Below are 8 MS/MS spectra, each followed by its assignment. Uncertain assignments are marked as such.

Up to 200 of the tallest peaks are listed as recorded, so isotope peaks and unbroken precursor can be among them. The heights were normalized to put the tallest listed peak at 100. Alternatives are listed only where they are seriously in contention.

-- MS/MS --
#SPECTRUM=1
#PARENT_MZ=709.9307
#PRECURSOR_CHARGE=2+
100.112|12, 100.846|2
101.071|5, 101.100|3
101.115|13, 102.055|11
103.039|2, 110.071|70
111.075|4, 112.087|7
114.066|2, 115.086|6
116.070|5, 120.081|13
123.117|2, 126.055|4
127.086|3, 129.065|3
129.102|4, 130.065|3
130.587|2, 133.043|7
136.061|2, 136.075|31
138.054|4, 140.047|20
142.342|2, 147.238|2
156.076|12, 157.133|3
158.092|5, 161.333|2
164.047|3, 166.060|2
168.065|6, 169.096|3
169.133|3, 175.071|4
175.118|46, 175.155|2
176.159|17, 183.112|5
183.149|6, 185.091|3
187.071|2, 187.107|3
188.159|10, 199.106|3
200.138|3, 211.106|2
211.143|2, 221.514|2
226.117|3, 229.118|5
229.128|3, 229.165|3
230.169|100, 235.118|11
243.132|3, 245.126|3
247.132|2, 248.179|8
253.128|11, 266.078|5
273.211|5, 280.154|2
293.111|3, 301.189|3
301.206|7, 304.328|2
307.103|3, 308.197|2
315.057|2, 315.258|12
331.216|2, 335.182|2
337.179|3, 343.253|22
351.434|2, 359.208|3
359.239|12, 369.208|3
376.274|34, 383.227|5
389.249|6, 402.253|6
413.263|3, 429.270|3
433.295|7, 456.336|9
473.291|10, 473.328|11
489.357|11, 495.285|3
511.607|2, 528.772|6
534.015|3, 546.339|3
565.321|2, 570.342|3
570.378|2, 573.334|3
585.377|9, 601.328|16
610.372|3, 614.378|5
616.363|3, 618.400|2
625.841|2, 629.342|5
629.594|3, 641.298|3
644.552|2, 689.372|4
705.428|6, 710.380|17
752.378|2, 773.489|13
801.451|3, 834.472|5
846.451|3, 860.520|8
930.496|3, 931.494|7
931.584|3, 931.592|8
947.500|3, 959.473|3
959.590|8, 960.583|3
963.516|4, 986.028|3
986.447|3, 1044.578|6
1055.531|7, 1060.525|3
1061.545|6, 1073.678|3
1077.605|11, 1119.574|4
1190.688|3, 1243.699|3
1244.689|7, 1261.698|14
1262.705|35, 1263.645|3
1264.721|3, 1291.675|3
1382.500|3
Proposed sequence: [+229.1629]-LLEESELK[+229.1629], fairly high, 90%
Backbone bonds with an ion: 7 of 7
Annotated peaks:
- intact tag, 230.169
- y1, 376.274
- b1, 343.253
- a1, 315.258
- y2, 489.357
- immonium E, 102.055
- b3, 585.377
- b2, 456.336
- y4, 705.428
- y5, 834.472
- y6, 963.516
- b5, 801.451
- b6, 930.496
- y3, 618.400

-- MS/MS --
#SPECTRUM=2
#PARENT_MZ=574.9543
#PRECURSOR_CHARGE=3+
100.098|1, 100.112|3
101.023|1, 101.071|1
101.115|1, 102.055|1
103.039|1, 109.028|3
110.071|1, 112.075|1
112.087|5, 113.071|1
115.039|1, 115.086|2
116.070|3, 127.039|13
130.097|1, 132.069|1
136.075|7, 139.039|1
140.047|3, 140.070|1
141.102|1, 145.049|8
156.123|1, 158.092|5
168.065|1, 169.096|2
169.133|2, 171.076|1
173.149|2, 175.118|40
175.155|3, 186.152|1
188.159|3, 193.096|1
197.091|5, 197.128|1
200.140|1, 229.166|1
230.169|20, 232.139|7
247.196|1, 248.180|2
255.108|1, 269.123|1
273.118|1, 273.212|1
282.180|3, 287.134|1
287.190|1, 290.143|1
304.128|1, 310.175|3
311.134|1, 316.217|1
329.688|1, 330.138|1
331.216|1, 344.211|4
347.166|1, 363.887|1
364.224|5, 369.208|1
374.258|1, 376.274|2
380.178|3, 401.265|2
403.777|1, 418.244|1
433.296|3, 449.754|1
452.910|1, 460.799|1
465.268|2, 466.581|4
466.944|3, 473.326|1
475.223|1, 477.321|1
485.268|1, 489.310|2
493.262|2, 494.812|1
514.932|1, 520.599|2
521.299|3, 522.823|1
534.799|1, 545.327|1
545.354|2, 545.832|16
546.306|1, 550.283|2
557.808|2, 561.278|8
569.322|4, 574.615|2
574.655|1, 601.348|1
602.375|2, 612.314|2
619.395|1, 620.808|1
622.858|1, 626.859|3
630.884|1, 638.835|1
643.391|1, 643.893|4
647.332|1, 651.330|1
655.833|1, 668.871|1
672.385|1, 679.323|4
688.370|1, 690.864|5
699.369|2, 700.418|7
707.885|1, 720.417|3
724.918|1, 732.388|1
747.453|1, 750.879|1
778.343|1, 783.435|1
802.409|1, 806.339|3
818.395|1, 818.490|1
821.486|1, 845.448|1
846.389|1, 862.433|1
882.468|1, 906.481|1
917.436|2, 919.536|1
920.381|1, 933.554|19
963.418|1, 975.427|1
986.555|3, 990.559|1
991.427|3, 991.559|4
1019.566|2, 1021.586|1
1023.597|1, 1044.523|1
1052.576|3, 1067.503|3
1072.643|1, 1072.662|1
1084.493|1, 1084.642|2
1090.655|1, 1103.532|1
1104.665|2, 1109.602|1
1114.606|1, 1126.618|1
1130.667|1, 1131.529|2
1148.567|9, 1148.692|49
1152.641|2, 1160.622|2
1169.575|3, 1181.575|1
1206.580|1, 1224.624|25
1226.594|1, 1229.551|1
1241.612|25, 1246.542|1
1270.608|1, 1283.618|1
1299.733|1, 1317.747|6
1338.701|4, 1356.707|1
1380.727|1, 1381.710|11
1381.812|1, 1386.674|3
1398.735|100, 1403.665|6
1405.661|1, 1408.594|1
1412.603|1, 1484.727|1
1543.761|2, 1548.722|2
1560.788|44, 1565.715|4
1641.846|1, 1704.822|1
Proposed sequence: no confident match

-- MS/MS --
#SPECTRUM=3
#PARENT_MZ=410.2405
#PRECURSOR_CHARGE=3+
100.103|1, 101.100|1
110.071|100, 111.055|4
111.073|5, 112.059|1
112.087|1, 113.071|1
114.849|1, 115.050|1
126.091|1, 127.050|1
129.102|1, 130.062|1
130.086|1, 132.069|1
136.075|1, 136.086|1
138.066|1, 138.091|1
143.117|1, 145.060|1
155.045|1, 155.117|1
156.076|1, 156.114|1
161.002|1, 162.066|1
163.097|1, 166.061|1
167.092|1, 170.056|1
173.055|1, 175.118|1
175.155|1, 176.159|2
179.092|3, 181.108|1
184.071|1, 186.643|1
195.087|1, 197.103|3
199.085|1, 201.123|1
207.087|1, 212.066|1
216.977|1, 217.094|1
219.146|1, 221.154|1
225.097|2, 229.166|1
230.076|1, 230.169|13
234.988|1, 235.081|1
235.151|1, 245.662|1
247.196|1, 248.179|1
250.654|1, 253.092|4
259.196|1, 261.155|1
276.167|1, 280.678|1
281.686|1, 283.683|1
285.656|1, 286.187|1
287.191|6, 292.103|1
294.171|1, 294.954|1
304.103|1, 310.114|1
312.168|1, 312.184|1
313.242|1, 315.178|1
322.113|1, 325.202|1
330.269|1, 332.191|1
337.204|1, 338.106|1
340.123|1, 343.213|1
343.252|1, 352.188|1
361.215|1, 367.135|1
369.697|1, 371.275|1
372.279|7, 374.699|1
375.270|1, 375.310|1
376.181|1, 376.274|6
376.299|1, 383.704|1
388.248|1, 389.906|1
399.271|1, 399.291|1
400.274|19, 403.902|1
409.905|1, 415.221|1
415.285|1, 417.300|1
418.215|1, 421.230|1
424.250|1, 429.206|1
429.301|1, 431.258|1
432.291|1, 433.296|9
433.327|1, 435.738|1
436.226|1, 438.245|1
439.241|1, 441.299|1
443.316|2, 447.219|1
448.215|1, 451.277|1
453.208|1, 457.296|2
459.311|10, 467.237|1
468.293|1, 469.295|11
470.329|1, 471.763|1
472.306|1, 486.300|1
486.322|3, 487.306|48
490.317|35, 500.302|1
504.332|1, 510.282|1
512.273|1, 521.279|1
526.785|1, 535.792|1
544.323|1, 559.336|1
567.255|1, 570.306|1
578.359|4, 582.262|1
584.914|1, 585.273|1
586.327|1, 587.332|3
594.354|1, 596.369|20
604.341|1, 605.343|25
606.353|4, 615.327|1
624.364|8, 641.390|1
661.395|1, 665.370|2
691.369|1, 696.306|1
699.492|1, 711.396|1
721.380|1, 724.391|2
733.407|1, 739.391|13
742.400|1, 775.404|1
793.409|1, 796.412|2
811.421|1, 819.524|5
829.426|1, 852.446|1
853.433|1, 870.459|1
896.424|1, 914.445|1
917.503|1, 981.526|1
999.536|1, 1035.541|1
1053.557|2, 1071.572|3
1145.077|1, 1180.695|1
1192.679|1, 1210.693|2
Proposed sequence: [+229.1629]-GIDSHNK[+229.1629], low, 55%
Annotated peaks:
- immonium H, 110.071
- a3, 487.306
- y2, 490.317
- b2, 400.274
- intact tag, 230.169
- b5, 739.391
- a2, 372.279
- b1, 287.191
- y1, 376.274
- immonium H 13C, 111.073
- internal-SH-CO, 197.103
- internal-SH, 225.097
- b6, 853.433
- b5-H2O, 721.380
- a5, 711.396
- internal-DSH, 340.123
- a1, 259.196
- y5^2, 415.221
- internal-SH-H2O, 207.087
- y5-H2O, 811.421
- internal-DSH-H2O, 322.113
- y2-H2O, 472.306
- y5, 829.426
- b6-H2O^2, 418.215
- y2^2, 245.662
- y6^2, 471.763
- internal-IDSH, 453.208

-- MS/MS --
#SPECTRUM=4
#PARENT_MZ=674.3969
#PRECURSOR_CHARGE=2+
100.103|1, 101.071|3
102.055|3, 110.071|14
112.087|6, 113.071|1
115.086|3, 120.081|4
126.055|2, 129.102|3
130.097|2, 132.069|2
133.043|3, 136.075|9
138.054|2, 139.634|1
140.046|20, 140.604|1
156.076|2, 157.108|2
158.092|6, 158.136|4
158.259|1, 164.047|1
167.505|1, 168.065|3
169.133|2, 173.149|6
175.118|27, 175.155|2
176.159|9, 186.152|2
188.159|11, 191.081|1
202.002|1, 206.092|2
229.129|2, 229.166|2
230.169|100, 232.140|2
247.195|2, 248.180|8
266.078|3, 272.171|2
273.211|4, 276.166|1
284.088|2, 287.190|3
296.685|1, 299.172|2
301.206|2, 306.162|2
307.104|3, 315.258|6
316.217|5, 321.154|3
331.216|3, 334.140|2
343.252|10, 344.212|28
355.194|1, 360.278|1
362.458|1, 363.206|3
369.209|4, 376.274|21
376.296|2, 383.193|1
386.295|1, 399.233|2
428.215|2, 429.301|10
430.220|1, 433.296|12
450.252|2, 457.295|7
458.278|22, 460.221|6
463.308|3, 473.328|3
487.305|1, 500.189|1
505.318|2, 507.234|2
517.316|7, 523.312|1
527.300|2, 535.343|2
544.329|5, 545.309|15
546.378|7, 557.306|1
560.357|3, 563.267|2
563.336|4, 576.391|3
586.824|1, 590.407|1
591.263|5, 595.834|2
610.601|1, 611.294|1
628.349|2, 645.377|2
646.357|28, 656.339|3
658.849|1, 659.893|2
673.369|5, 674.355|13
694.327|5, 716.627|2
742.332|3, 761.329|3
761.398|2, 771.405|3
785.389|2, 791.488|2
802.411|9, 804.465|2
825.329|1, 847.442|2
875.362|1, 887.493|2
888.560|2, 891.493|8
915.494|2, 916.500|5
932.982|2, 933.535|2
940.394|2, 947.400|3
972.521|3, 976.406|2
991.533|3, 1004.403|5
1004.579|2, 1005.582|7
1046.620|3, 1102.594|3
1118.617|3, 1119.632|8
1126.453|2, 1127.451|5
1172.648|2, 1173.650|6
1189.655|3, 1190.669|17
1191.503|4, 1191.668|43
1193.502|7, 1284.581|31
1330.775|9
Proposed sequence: [+229.1629]-NISEEIGK[+229.1629], medium, 70%
Annotated peaks:
- intact tag, 230.169
- b1, 344.212
- y1, 376.274
- y2, 433.296
- a2, 429.301
- b5, 802.411
- y6, 891.493
- y3, 546.378
- b2, 457.295
- b3, 544.329
- a1, 316.217
- immonium E, 102.055
- b4-NH3, 656.339
- b7, 972.521
- b6, 915.494
- y5, 804.465
- b3-NH3, 527.300
- y7, 1004.579
- b5-NH3, 785.389

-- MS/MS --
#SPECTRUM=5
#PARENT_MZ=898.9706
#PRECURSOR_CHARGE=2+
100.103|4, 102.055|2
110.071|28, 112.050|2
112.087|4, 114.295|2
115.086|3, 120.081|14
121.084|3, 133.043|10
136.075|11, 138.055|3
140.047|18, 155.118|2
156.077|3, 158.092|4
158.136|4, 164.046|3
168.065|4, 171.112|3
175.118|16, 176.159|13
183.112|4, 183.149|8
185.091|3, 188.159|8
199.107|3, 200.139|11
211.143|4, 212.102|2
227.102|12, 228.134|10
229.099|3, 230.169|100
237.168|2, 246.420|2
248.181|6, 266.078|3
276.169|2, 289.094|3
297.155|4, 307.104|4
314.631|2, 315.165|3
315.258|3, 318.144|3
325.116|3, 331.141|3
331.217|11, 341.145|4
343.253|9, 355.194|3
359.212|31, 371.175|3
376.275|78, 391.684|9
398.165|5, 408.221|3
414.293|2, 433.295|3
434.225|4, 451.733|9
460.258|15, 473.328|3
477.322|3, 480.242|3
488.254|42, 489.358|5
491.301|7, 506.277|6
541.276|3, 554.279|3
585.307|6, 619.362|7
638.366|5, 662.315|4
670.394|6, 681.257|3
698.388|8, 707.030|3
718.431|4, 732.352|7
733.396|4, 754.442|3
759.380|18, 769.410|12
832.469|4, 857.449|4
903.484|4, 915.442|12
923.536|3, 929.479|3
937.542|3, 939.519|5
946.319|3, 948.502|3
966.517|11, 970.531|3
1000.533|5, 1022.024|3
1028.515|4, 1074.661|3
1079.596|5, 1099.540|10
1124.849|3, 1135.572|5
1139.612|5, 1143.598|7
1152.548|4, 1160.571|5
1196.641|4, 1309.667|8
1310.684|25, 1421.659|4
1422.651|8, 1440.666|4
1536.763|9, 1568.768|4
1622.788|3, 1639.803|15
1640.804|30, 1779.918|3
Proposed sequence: [+229.1629]-EEPIC[+57.0215]GIMFDK[+229.1629], high, 99%
Backbone bonds with an ion: 10 of 10
Annotated peaks:
- intact tag, 230.169
- y1, 376.275
- b2, 488.254
- b1, 359.212
- a2, 460.258
- immonium F, 120.081
- b6, 915.442
- y4, 769.410
- a1, 331.217
- y7, 1099.540
- immonium C(cam), 133.043
- b4, 698.388
- y2, 491.301
- b3, 585.307
- a4, 670.394
- y3, 638.366
- y6, 939.519
- a7, 1000.533
- b10, 1421.659
- b7, 1028.515
- internal-IC[+57.0215]G, 331.141
- internal-PIC[+57.0215]GI, 541.276
- internal-PIC[+57.0215], 371.175
- immonium F 13C, 121.084
- immonium E, 102.055

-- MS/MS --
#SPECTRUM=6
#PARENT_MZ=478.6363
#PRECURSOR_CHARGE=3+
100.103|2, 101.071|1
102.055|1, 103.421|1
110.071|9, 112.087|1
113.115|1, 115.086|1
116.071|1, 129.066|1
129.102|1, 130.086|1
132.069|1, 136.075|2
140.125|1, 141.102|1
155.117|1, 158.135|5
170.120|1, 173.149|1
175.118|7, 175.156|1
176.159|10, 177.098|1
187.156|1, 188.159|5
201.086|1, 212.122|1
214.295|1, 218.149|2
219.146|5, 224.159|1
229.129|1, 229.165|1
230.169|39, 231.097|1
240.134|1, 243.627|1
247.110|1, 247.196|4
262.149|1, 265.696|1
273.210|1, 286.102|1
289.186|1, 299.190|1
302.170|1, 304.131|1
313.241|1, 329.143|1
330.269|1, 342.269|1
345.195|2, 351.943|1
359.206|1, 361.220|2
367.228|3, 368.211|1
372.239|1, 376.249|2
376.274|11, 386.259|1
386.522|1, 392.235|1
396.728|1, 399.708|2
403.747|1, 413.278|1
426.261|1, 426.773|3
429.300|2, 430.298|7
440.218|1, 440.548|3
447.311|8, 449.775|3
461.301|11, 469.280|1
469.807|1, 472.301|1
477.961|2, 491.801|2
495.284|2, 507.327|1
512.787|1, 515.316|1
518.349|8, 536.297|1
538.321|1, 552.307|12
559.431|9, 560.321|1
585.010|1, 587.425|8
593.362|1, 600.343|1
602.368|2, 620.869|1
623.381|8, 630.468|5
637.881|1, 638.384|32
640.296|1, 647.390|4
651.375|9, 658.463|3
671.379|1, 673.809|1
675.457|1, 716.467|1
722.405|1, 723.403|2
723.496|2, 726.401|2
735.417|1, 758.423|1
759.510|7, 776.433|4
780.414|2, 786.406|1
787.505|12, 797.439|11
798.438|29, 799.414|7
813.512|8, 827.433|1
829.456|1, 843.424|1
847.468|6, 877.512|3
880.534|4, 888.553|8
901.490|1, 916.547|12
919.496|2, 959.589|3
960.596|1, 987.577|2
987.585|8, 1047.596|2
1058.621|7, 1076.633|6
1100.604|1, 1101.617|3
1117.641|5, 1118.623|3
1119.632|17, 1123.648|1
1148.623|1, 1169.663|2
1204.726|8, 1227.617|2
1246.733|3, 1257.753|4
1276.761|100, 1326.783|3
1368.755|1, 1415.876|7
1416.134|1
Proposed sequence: not identified

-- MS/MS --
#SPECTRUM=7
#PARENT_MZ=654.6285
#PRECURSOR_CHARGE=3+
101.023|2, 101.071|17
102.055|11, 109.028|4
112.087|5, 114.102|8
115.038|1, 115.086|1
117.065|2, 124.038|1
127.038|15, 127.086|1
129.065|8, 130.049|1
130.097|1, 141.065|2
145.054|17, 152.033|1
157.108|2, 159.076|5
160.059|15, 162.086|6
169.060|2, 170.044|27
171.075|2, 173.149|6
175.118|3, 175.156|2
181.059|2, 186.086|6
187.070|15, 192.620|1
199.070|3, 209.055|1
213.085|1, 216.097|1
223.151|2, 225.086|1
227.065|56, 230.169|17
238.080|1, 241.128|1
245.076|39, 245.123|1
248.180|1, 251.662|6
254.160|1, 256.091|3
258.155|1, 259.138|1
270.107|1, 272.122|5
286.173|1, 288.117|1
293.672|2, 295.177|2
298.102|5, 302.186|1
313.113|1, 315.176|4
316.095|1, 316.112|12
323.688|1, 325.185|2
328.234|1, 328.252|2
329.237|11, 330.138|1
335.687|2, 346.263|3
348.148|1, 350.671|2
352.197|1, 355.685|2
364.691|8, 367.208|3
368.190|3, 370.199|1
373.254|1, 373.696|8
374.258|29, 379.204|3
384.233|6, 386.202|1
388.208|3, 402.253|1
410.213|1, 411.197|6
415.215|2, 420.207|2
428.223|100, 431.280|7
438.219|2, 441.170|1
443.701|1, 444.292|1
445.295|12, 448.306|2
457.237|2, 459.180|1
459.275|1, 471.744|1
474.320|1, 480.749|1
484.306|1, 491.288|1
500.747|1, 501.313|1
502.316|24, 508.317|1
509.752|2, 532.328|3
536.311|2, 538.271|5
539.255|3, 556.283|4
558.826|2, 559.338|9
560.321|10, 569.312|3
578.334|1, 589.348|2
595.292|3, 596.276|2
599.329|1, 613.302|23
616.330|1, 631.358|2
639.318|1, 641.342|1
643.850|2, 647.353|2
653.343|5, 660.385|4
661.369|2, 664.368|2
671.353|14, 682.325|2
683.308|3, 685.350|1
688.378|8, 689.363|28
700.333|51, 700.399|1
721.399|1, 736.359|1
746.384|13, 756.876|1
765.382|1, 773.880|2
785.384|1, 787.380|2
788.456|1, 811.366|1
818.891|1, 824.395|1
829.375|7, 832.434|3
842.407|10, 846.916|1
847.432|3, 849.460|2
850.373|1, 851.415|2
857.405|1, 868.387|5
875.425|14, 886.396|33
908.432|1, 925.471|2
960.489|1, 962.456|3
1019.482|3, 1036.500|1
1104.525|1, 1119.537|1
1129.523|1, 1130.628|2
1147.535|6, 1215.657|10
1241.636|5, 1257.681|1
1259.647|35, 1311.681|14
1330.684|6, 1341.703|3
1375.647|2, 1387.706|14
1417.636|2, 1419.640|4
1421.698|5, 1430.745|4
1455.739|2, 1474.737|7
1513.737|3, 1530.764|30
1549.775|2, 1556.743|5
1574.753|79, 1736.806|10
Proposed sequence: no confident match

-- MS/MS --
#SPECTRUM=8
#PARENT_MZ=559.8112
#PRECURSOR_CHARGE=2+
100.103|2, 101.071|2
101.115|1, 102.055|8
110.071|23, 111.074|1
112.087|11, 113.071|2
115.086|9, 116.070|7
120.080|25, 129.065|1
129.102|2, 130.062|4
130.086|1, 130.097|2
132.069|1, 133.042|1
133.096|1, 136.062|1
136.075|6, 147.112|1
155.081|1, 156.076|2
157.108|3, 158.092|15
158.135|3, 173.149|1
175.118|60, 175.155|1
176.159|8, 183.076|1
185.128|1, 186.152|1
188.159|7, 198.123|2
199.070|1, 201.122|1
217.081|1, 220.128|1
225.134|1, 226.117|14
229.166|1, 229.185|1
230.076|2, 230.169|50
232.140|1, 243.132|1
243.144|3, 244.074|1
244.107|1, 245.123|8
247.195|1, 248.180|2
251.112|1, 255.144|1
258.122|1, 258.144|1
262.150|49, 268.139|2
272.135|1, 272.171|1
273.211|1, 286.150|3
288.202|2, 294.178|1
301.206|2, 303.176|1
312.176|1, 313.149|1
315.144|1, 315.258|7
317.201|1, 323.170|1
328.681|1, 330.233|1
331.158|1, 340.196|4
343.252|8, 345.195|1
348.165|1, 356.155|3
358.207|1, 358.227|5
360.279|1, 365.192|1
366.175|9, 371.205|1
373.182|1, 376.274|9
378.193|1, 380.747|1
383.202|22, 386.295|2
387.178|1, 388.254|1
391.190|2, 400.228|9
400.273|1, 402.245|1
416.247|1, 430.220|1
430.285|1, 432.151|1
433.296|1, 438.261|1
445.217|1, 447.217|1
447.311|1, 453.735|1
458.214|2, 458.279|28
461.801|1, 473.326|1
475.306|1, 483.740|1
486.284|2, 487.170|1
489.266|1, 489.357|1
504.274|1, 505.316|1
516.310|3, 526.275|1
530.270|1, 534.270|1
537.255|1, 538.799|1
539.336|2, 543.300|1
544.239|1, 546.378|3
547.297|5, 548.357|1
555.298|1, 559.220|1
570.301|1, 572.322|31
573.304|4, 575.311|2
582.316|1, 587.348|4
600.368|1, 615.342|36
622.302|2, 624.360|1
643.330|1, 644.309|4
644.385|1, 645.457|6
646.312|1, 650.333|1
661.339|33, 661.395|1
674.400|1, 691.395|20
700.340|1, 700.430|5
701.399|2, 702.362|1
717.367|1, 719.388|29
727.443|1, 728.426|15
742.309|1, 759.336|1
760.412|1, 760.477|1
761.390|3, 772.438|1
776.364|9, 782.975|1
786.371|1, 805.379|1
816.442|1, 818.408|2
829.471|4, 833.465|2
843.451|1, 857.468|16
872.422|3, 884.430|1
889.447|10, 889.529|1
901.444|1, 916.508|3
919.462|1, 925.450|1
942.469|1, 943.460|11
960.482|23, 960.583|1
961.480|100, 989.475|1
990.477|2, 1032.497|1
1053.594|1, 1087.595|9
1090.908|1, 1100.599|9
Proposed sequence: [+229.1629]-LDNFPQR, fairly high, 90%
Backbone bonds with an ion: 6 of 6
Annotated peaks:
- y1, 175.118
- intact tag, 230.169
- y5, 661.339
- b3, 572.322
- b4, 719.388
- b2, 458.279
- immonium F, 120.080
- y3-NH3, 383.202
- a4, 691.395
- y1-NH3, 158.092
- immonium R-NH3, 112.087
- y6, 776.364
- y3, 400.228
- b1, 343.252
- a1, 315.258
- y4, 547.297
- y5-NH3, 644.309
- y1-H2O, 157.108
- y2-NH3, 286.150
- immonium Q, 101.071
- b4-NH3, 702.362
- y4-NH3, 530.270
- b5, 816.442
- y6-NH3, 759.336
- b3-NH3, 555.298
- a2, 430.285
- internal-FPQ, 373.182
- y2, 303.176

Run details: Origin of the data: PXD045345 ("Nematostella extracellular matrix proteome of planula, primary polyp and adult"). Species of origin: Nematostella vectensis. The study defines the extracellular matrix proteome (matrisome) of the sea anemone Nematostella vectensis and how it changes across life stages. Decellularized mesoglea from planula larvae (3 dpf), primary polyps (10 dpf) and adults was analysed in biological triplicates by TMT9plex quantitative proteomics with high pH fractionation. The digestion used trypsin. Data were collected on Q Exactive.